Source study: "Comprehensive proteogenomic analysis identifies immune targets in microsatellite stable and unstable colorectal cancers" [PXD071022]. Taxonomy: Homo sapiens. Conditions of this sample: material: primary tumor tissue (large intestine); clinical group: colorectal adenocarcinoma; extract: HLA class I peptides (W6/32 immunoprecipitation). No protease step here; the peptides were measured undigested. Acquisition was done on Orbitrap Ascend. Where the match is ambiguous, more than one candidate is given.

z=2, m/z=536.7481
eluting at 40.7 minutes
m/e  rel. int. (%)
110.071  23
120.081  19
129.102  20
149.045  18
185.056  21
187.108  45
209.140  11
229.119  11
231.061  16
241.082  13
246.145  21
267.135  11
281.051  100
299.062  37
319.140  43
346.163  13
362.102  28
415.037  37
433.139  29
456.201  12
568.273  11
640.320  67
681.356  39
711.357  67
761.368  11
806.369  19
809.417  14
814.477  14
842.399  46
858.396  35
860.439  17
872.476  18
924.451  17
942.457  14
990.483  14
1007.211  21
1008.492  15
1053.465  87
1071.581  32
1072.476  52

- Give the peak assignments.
  y2 +TF = 267.135 | y5 +HVH = 640.320 | y6 +A = 711.357 | y7 +M[+15.9949] = 858.396 | b7 = 806.369 | a2 = 187.108 | imm H = 110.071 | imm F = 120.081

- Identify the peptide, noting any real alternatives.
  DVM[+15.9949]AHVHTF
ID confidence: 99%

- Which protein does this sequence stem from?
  Adenylosuccinate lyase (ADSL, P30566), residues 87 to 95.

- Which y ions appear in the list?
  y2, y5, y6 and y7.